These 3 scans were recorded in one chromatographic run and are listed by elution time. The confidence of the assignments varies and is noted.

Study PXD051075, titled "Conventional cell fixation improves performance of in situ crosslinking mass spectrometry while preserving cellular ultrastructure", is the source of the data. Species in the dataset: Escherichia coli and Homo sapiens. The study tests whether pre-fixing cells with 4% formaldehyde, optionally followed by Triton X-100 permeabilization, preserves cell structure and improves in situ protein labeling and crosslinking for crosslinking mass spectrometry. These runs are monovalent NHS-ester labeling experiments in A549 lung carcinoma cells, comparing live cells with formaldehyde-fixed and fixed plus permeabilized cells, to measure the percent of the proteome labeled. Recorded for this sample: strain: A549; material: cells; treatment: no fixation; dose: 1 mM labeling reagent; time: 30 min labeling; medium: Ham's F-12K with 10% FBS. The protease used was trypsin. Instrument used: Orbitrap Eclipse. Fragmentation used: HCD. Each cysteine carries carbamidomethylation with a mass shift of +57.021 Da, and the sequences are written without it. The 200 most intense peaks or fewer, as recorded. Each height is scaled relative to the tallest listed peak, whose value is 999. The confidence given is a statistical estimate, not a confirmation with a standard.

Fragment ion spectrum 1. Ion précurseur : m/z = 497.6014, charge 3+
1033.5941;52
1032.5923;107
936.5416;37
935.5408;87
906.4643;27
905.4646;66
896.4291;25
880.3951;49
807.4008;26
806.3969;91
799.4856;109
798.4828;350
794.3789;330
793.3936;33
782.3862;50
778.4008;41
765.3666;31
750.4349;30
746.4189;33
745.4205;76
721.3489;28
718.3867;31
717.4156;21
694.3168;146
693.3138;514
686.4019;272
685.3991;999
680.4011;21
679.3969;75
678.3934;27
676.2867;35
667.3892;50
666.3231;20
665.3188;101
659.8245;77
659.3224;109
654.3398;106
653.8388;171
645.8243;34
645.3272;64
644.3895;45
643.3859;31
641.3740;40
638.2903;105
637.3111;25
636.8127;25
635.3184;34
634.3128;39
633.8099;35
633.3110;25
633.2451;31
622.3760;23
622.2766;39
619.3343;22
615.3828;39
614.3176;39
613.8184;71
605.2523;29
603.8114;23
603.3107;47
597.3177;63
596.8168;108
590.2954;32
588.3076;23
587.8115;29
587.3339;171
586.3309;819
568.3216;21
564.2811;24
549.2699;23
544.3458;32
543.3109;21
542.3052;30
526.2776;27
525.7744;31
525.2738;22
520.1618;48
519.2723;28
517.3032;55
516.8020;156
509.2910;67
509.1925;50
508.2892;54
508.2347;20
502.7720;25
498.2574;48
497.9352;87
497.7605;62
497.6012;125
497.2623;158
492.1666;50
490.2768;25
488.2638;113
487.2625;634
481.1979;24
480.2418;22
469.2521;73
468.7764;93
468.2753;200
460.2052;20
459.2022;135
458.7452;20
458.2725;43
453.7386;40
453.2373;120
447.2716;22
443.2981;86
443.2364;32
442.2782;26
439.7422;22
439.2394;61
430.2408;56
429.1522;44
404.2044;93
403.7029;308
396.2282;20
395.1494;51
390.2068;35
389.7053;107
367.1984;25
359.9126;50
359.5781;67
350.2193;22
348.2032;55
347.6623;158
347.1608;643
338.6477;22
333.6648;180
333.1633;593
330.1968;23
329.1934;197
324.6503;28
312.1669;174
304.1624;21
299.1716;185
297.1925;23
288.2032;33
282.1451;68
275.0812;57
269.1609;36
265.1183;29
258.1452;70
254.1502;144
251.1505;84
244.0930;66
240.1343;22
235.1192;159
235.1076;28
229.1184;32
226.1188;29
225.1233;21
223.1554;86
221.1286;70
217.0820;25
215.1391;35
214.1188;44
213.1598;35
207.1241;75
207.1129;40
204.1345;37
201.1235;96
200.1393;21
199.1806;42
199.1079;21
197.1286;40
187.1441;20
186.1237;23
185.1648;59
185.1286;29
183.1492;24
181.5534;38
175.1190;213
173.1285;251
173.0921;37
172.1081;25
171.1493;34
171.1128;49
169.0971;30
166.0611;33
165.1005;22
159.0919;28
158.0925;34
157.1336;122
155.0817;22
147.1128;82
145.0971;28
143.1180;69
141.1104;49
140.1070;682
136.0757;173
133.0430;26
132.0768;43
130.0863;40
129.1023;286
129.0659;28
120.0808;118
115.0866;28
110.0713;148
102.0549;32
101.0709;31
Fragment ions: 175.12: y1 +R | 329.19: y3 +PG | 165.10: y3^2 | 430.24: y4 +T | 487.26: y5 +G | 586.33: y6 +V | 685.40: y7 +V | 798.48: y8 +I | 935.54: y9 +H | 468.28: y9^2 | 1032.59: y10 +P | 516.80: y10^2 | 596.82: y11^2 +C | 653.84: y12^2 +N | 299.17: b2 +K(+56.03)N | 459.20: b3 +C | 693.31: b5 +PH | 347.16: b5^2 | 806.40: b6 +I | 403.70: b6^2 | 905.46: b7 +V | 453.24: b7^2 | 502.77: b8^2 +V | 158.09: y1-17 | 312.17: y3-17 | 207.11: y4-17^2 | 469.25: y5-18 | 568.32: y6-18 | 667.39: y7-18 | 508.29: y10-17^2 | 587.81: y11-18^2 | 645.33: y12-17^2 | 282.15: b2-17 | 676.29: b5-17 | 338.65: b5-17^2 | 157.13: a1 | 665.32: a5 | 778.40: a6 | 497.60: precursor^3 | 155.08: internal PG | 171.11: internal TP-28 | 185.16: internal IV-28 | 199.11: internal TP | 207.12: internal PH-28 | 213.16: internal IV | 223.16: internal HI-28 | 235.12: internal PH | 240.13: internal VGT-18 | 251.15: internal HI | 258.15: internal VGT | 275.08: internal NC | 348.20: internal PHI | 350.22: internal HIV | 395.15: internal CPH | 447.27: internal PHIV | 508.23: internal CPHI | 509.19: internal NCPH | 110.07: imm H | 133.04: imm C(cam) | 330.20: y3 M+1 | 347.66: b5^2 M+1 | 404.20: b6^2 M+1 | 453.74: b7^2 M+1 | 460.21: b3 M+1 | 468.78: y9^2 M+1 | 488.26: y5 M+1 | 497.94: precursor^3 M+1 | 517.30: y10^2 M+1 | 587.33: y6 M+1 | 588.31: y11-18^2 M+1 | 597.32: y11^2 M+1 | 645.82: y12-17^2 M+1 | 654.34: y12^2 M+1 | 666.32: a5 M+1 | 686.40: y7 M+1 | 694.32: b5 M+1 | 799.49: y8 M+1 | 807.40: b6 M+1 | 906.46: b7 M+1 | 936.54: y9 M+1 | 1033.59: y10 M+1
Top candidate: K(+56.03)NCPHIVVGTPGR [70%]; or (+56.03)-KNCPHIVVGTPGR [20%]
Localization is not certain.

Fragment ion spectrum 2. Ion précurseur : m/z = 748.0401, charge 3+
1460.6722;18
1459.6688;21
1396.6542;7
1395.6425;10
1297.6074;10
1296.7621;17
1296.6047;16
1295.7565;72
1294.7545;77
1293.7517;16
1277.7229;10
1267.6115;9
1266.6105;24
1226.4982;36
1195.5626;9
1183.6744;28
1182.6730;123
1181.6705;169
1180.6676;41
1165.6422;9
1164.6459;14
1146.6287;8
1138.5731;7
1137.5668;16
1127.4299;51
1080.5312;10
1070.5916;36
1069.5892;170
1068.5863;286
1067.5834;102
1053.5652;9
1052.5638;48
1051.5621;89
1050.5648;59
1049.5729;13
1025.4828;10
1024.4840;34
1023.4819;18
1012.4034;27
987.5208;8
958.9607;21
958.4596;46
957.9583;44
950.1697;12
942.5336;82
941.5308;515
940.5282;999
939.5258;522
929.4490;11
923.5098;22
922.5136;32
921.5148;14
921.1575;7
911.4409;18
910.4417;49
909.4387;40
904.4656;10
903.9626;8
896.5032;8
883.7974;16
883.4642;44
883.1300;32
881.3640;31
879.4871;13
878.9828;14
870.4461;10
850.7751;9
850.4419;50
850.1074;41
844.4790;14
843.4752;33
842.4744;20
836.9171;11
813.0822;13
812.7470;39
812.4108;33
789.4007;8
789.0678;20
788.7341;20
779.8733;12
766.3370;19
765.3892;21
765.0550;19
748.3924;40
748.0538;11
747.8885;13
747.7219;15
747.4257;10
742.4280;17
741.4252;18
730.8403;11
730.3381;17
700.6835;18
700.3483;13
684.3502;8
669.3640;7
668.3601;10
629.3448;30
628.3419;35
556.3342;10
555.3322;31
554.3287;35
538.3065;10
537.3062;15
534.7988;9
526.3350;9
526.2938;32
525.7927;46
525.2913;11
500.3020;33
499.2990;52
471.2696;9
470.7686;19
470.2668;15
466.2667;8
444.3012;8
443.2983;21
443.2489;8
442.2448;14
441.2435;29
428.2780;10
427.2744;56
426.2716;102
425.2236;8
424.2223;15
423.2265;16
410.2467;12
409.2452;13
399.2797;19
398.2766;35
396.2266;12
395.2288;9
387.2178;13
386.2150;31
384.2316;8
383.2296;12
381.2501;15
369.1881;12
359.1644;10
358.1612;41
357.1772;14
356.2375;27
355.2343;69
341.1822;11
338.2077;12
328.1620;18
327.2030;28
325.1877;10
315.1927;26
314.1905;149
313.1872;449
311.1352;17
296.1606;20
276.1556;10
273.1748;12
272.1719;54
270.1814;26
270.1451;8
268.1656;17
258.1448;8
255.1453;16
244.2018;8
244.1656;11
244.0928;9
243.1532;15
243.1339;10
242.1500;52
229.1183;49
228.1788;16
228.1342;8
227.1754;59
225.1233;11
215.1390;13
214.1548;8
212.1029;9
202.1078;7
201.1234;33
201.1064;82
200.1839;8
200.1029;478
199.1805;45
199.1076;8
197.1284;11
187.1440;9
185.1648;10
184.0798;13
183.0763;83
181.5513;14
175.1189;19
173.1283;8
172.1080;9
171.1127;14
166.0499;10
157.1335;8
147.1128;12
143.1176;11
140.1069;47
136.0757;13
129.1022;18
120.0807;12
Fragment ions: 147.11: y1 +K | 276.16: y2 +E | 423.23: y3 +F | 1080.53: y9 | 1195.56: y10 +D | 1296.60: y11 +T | 1459.67: y12 +Y | 730.34: y12^2 | 779.87: y13^2 +V | 929.45: y16^2 +GEL | 957.96: y17^2 +G | 700.35: y18^3 +K(+56.03) | 327.20: b3 +AAK(+56.03) | 441.24: b5 +GG | 129.10: y1-18 | 258.14: y2-18 | 424.22: b5-17 | 120.08: imm F | 136.08: imm Y | 425.22: b5-17 M+1 | 442.24: b5 M+1 | 443.25: b5 M+2 | 700.68: y18^3 M+1 | 730.84: y12^2 M+1 | 958.46: y17^2 M+1 | 958.96: y17^2 M+2 | 1297.61: y11 M+1 | 1460.67: y12 M+1
Top candidate: AAK(+56.03)GGELVYTDSEARDVFEK via the M+1 peak [40%]

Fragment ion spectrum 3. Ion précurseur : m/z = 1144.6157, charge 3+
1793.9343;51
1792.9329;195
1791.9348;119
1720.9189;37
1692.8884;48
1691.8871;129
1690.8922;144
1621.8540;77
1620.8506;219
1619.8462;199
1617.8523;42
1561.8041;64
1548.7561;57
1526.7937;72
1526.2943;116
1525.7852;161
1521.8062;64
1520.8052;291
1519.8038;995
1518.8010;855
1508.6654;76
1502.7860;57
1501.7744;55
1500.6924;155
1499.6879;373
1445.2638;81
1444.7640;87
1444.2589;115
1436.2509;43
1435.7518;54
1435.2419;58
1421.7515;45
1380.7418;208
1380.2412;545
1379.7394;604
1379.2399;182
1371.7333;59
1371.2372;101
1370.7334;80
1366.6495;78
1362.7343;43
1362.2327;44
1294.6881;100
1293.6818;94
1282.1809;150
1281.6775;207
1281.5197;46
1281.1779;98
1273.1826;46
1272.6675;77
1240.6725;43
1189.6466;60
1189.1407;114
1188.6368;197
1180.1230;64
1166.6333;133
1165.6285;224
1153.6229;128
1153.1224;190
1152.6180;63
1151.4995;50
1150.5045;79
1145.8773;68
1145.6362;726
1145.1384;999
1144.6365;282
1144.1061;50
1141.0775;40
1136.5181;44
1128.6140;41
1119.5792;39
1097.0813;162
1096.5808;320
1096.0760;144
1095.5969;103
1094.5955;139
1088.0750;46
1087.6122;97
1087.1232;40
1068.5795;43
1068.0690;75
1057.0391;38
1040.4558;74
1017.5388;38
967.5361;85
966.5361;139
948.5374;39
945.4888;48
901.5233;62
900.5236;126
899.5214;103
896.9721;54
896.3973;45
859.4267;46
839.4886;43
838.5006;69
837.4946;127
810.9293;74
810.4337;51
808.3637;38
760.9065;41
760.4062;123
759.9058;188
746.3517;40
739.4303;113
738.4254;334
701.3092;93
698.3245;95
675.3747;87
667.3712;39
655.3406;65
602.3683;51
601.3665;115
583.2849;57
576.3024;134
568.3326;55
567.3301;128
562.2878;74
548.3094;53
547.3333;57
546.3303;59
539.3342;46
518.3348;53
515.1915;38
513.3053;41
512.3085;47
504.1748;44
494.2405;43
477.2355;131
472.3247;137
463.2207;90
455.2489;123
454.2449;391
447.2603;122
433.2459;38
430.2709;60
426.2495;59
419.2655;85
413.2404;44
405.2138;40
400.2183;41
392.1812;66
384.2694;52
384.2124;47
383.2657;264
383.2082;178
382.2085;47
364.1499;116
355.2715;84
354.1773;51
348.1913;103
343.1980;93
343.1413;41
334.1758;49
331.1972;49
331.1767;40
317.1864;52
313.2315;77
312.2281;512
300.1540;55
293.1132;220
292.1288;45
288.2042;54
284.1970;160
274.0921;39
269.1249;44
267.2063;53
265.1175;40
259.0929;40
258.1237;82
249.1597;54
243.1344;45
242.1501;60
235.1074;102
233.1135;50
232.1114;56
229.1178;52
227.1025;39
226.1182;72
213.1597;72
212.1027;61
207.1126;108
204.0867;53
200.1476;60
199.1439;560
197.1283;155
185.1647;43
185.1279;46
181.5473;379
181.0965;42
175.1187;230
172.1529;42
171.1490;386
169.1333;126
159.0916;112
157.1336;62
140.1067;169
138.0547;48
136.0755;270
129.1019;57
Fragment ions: 175.12: y1 +R | 288.20: y2 +L | 472.32: y3 +K(+56.03) | 601.37: y4 +E | 738.43: y5 +H | 837.49: y6 +V | 966.54: y7 +E | 1094.60: y8 +Q | 1165.63: y9 +A | 1293.68: y10 +Q | 1421.75: y11 +Q | 1518.80: y12 +P | 759.91: y12^2 | 1619.85: y13 +T | 810.43: y13^2 | 1690.89: y14 +A | 1791.93: y15 +T | 1096.08: y19^2 | 1152.62: y20^2 +I | 1281.18: y22^2 +WA | 1379.24: y24^2 +PV | 199.14: b2 +VV | 312.23: b3 +L | 383.27: b4 +A | 546.33: b5 +Y | 675.37: b6 +E | 1128.61: b10 | 1501.77: y12-17 | 1272.67: y22-17^2 | 1370.73: y24-17^2 | 1435.24: y25-17^2 | 1620.85: b29-17^2 | 171.15: a2 | 355.27: a4 | 518.33: a5 | 157.13: internal LA-28 | 169.13: internal PV-28 | 185.13: internal LA | 185.16: internal VL-28 | 197.13: internal PV | 207.11: internal AY-28 | 213.16: internal VL | 226.12: internal PQ | 227.10: internal EP | 229.12: internal EV | 235.11: internal AY | 242.15: internal GK(+56.03) | 258.12: internal WA | 265.12: internal YE-28 | 284.20: internal VLA | 293.11: internal YE | 343.20: internal TGK(+56.03) | 348.19: internal LAY | 354.18: internal PQQ | 364.15: internal AYE | 383.21: internal PVW | 400.22: internal GTGK(+56.03) | 447.26: internal VLAY | 454.24: internal PVWA | 477.24: internal LAYE | 567.33: internal PVWAI | 136.08: imm Y | 159.09: imm W | 172.15: a2 M+1 | 200.15: b2 M+1 | 313.23: b3 M+1 | 384.21: internal PVW M+1 | 384.27: b4 M+1 | 455.25: internal PVWA M+1 | 568.33: internal PVWAI M+1 | 602.37: y4 M+1 | 739.43: y5 M+1 | 760.41: y12^2 M+1 | 760.91: y12^2 M+2 | 810.93: y13^2 M+1 | 838.50: y6 M+1 | 967.54: y7 M+1 | 1095.60: y8 M+1 | 1096.58: y19^2 M+1 | 1097.08: y19^2 M+2 | 1166.63: y9 M+1 | 1281.68: y22^2 M+1 | 1282.18: y22^2 M+2 | 1294.69: y10 M+1 | 1371.24: y24-17^2 M+1 | 1371.73: y24-17^2 M+2 | 1435.75: y25-17^2 M+1 | 1436.25: y25-17^2 M+2 | 1502.79: y12-17 M+1 | 1519.80: y12 M+1 | 1520.81: y12 M+2 | 1521.81: y12 M+3 | 1691.89: y14 M+1 | 1692.89: y14 M+2 | 1792.93: y15 M+1 | 1793.93: y15 M+2
Top candidate: VVLAYEPVWAIGTGK(+56.03)TATPQQAQEVHEK(+56.03)LR [85%]
Elemental formula: C156H247N41O46; Backbone bonds with an ion: 23 of 29; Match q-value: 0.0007